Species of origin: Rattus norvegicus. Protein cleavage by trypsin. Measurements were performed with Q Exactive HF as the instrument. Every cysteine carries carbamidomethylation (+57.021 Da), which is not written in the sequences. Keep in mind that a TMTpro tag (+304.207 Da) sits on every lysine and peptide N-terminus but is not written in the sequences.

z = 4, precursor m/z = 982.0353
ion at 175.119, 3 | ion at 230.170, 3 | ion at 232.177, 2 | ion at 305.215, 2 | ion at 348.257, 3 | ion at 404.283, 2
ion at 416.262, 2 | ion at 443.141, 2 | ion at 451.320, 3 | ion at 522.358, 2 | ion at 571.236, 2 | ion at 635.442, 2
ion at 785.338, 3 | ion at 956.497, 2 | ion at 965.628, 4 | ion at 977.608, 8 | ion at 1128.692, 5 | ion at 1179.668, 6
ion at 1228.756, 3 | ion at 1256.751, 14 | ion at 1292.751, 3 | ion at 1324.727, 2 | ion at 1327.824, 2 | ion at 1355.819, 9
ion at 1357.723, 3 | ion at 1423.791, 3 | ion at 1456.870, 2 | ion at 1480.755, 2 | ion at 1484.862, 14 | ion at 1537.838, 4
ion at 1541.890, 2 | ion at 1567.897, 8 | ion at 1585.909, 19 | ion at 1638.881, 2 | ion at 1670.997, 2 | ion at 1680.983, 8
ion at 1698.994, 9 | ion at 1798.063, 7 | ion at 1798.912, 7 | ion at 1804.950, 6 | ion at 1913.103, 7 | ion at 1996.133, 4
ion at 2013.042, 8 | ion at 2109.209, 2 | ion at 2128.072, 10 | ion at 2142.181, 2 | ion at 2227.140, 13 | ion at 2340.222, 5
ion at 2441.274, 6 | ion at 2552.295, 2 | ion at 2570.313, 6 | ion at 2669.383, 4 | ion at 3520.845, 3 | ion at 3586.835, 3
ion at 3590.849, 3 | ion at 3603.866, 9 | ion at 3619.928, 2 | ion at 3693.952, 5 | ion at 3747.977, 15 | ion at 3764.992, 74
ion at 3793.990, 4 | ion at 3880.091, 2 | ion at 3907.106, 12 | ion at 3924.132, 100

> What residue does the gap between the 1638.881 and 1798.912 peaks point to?
Delta = 160.031; match: cysteine (C) with carbamidomethylation (residue mass 160.031).

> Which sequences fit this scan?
{"VKEYQVETIVDTLCTNMLSDKEQLR": 0.99}

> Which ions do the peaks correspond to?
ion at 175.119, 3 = y1 | ion at 230.170, 3 = unknown | ion at 232.177, 2 = unknown | ion at 305.215, 2 = tag ion | ion at 348.257, 3 = unknown | ion at 404.283, 2 = b1
ion at 416.262, 2 = y3 | ion at 443.141, 2 = unknown | ion at 451.320, 3 = unknown | ion at 522.358, 2 = unknown | ion at 571.236, 2 = unknown | ion at 635.442, 2 = unknown
ion at 785.338, 3 = unknown | ion at 956.497, 2 = y13^2+ | ion at 965.628, 4 = b3 | ion at 977.608, 8 = y5 | ion at 1128.692, 5 = b4 | ion at 1179.668, 6 = y7
ion at 1228.756, 3 = a5 | ion at 1256.751, 14 = b5 | ion at 1292.751, 3 = y8 | ion at 1324.727, 2 = unknown | ion at 1327.824, 2 = a6 | ion at 1355.819, 9 = b6
ion at 1357.723, 3 = unknown | ion at 1423.791, 3 = y9 | ion at 1456.870, 2 = a7 | ion at 1480.755, 2 = y22^2+ | ion at 1484.862, 14 = b7 | ion at 1537.838, 4 = y10
ion at 1541.890, 2 = unknown | ion at 1567.897, 8 = b8-H2O | ion at 1585.909, 19 = b8 | ion at 1638.881, 2 = y11 | ion at 1670.997, 2 = a9 | ion at 1680.983, 8 = b9-H2O
ion at 1698.994, 9 = b9 | ion at 1798.063, 7 = b10 | ion at 1798.912, 7 = y12 | ion at 1804.950, 6 = unknown | ion at 1913.103, 7 = b11 | ion at 1996.133, 4 = b12-H2O
ion at 2013.042, 8 = y14 | ion at 2109.209, 2 = b13-H2O | ion at 2128.072, 10 = y15 | ion at 2142.181, 2 = unknown | ion at 2227.140, 13 = y16 | ion at 2340.222, 5 = y17
ion at 2441.274, 6 = y18 | ion at 2552.295, 2 = y19-H2O | ion at 2570.313, 6 = y19 | ion at 2669.383, 4 = y20 | ion at 3520.845, 3 = unknown | ion at 3586.835, 3 = unknown
ion at 3590.849, 3 = unknown | ion at 3603.866, 9 = unknown | ion at 3619.928, 2 = b23-H2O | ion at 3693.952, 5 = unknown | ion at 3747.977, 15 = unknown | ion at 3764.992, 74 = unknown
ion at 3793.990, 4 = unknown | ion at 3880.091, 2 = unknown | ion at 3907.106, 12 = unknown | ion at 3924.132, 100 = unknown

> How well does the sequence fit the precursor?
Since the calculated m/z is 982.0362, the error works out to -0.9 ppm.